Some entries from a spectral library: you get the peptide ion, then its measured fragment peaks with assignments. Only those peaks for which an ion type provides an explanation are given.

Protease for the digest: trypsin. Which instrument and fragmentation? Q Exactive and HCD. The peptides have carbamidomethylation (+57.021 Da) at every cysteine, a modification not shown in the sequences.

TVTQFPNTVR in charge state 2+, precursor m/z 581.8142
84.045   16 "immonium Q-17"
101.071   19 "immonium Q"
120.081   21 "immonium F"
158.093   3 "y1-17"
173.128   100 "a2"
175.119   26 "y1"
183.113   3 "b2-18"
201.123   46 "b2"
302.169   4 "b3"
586.329   70 "y5"
733.398   41 "y6"
861.451   10 "y7"
962.506   31 "y8"
ID confidence: 99%